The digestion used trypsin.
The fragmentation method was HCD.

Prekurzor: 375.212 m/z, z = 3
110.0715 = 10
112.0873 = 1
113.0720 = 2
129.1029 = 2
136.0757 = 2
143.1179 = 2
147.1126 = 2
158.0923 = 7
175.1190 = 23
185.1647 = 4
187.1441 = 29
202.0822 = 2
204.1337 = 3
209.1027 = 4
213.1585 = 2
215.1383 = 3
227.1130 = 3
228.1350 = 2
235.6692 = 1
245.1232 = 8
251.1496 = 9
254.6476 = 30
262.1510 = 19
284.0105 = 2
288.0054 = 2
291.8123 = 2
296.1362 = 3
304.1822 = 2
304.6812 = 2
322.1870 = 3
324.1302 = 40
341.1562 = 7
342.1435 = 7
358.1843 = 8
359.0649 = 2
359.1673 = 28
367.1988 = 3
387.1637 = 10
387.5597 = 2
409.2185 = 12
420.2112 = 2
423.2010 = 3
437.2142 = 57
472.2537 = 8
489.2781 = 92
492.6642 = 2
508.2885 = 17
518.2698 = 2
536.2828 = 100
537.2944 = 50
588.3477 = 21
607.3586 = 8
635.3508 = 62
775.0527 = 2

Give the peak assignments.
- y1 +R, 175.12
- y2 +S, 262.15
- y4 +IN, 489.28
- y5 +V, 588.35
- b3 +N[Deamidated]AH, 324.13
- b4 +L, 437.21
- b5 +V, 536.28
- b6 +V, 635.35
- y1-NH3, 158.09
- y2-NH3, 245.12
- y3-H2O, 358.18
- y3-NH3, 359.17
- y4-NH3, 472.25
- b5-H2O, 518.27
- a3, 296.14
- a4, 409.22
- a5, 508.29
- a6, 607.36
- int LV-CO, 185.16
- int NS, 202.08
- int AH, 209.10
- int LV, 213.16
- int IN, 228.14
- int HL, 251.15
- int AHL, 322.19
- Imm-H, 110.07
- Imm-R-NH3, 112.09

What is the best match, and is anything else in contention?
N[Deamidated]AHLVVINSR (0.99)

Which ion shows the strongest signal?
m/z 536.2828 is b5: the first 5 residues (NAHLV), charge 1+.

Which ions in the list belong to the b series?
b3, b4, b5 and b6.